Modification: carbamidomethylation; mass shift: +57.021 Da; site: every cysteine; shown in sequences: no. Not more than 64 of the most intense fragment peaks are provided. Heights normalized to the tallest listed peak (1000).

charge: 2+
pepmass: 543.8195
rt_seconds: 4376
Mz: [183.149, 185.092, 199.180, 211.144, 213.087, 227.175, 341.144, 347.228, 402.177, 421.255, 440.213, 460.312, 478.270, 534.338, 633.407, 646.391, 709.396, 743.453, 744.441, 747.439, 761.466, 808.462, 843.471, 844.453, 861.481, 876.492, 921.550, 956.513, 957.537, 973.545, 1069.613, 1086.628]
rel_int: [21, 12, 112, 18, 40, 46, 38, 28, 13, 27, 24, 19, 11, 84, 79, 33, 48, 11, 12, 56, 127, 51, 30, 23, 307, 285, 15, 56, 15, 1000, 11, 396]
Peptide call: LPDQVLRVF, 0.50; IPDQVIRVF, 0.50
These differ only by I and L, which have the same mass.
Annotated peaks, taking the likeliest candidate: {"183.15": "a2", "185.09": "int(PD-CO)", "211.14": "b2", "213.09": "int(PD)", "341.14": "int(PDQ)", "421.26": "y3", "440.21": "int(PDQV)", "478.27": "y8-H2O(2+)", "534.34": "y4", "633.41": "y5", "709.40": "int(PDQVLR)", "744.44": "y6-NH3", "761.47": "y6", "876.49": "y7", "921.55": "b8", "956.51": "y8-NH3", "973.55": "y8", "1086.63": "precursor"}
Apparently also in the isolation window: ILNTWISLK (2+, m/z 544.33): b2 227.18, y3 347.23, y4 460.31, y5 646.39, y6 747.44, y7 861.48

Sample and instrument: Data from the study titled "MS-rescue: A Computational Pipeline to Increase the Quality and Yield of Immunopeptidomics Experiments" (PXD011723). This one is from Homo sapiens. The sample: strain: Jurkat; material: cells; health: T-cell acute lymphoblastic leukemia; treatment: lysis with sodium deoxycholate; dose: 0.25% (w/v); extract: HLA class I immunoprecipitation (W6/32); fraction: pooled odd fractions. No protease was used to prepare these peptides. The peptides were measured on Orbitrap Fusion Lumos.